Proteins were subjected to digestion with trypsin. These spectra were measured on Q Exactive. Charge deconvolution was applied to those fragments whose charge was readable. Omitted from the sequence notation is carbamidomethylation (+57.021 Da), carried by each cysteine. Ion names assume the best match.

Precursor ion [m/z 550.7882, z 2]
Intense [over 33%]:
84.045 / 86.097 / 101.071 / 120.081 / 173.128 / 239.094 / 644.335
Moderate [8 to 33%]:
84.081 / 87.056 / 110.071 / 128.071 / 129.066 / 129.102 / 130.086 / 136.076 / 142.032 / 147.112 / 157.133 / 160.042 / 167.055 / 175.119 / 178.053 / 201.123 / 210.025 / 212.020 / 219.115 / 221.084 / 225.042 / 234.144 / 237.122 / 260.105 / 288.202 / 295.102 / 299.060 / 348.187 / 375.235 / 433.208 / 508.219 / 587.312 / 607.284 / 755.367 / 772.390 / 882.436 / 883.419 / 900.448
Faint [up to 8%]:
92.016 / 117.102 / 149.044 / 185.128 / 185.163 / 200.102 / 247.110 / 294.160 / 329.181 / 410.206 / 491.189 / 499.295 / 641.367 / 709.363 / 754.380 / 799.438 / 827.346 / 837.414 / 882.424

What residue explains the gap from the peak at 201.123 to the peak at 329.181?
Difference 128.058, in line with glutamine (Q) (residue mass 128.059).

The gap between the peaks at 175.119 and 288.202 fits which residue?
A difference of 113.083 is observed; it matches leucine or isoleucine (L/I), residue mass 113.084.

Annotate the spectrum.
y1 175.119
y2 288.202
y3 375.235
y5 587.312
y5²⁺ 294.160
y6 644.335
y7 772.390
y8 900.448
b2 201.123
b3 329.181
y7-H2O 754.380
y7-NH3 755.367
y8-H2O 882.436
y8-NH3 883.419
a2 173.128
Q-NH3 immonium 84.045
L/I immonium 86.097
Q immonium 101.071

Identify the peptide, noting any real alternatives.
SLQQGPDSLR, probability 99%

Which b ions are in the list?
b2 and b3.

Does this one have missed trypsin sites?
Zero.